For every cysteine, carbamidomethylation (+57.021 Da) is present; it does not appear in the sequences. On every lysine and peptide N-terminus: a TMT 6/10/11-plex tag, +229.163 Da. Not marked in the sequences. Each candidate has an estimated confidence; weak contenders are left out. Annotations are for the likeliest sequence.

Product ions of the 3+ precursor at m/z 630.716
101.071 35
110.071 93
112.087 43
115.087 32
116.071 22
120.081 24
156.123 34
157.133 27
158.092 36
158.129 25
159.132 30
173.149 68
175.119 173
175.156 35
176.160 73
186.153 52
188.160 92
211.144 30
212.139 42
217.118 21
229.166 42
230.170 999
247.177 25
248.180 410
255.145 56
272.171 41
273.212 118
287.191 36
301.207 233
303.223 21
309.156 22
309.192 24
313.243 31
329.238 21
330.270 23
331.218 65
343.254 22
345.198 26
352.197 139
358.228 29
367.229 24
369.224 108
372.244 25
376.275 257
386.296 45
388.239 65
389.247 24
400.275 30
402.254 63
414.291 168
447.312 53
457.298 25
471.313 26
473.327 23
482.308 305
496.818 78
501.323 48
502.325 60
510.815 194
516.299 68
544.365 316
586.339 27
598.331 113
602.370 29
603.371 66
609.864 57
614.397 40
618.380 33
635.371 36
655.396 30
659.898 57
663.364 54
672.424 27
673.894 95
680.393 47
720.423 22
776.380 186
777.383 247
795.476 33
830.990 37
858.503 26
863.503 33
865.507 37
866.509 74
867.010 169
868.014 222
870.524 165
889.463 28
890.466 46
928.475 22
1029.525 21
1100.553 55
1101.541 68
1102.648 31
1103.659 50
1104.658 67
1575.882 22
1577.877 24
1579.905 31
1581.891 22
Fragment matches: 376.275 [y1]; 447.312 [y2]; 544.365 [y3]; 672.424 [y4]; 870.524 [y6]; 614.397 [y7 2+]; 795.476 [y10 2+]; 301.207 [b1]; 388.239 [b2]; 516.299 [b3]; 663.364 [b4]; 510.815 [b5 2+]; 609.864 [b7 2+]; 673.894 [b8 2+]; 655.396 [y4-NH3]; 273.212 [a1]; 635.371 [a4]; 720.423 [internal SQFK]; 101.071 [imm(Q)]; 120.081 [imm(F)]; 230.170 [cleaved tag]
Proposed peptides:
  ASQFKPTQPAK (confident)
Modified residues: only the fixed ones; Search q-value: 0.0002; Protein's organism: Oreochromis niloticus
Likely interfering peptide: TAVCDIPPR/2 at m/z 629.34, with 175.119 [y1]; 272.171 [y2]; 369.224 [y3]; 402.254 [b2]; 482.308 [y4]; 501.323 [b3]; 776.380 [b5]; 889.463 [b6]

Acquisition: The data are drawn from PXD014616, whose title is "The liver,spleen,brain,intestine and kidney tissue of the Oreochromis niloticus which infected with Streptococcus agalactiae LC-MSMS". The sample was sourced from Oreochromis niloticus niloticus. Recorded for this sample: fraction: 10. Protease for the digest: trypsin. Recorded with HCD fragmentation (instrument: Q Exactive).